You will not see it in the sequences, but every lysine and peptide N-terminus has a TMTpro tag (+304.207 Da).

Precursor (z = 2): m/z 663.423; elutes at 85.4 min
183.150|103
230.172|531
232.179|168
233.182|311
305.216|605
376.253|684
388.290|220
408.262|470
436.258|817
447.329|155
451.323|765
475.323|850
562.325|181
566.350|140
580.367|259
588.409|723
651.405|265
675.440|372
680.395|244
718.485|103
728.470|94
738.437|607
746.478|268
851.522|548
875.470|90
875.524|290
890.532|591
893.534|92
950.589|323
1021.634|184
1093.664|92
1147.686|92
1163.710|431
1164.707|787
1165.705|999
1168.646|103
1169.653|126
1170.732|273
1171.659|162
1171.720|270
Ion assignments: 451.323 y1 +K | 580.367 y2 +E | 651.405 y3 +A | 738.437 y4 +S | 851.522 y5 +L | 950.589 y6 +V | 376.253 b1 +A | 475.323 b2 +V | 588.409 b3 +L | 675.440 b4 +S | 746.478 b5 +A | 875.524 b6 +E | 728.470 b5-H2O | 447.329 a2 | 718.485 a5 | 305.216 intact tag
Rank 1: AVLSAEK
Confidence: high, 99%
Mods: only the fixed ones; Elemental formula: C47[13C]14H106N10[15N]4O17; Calculated mass: 1324.8211 Da; Explained intensity: 48%; Backbone bonds with an ion: 6 of 6; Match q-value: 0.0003; Neutral mass: 1324.831 Da; Order taken from the database: none

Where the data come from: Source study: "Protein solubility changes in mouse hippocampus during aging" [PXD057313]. This sample is of Mus musculus origin. Conditions of this sample: run type: fraction series; material: hippocampus; fraction: 1. Digestion protease: trypsin. MS instrument: Orbitrap Exploris 480 | fragmentation: HCD.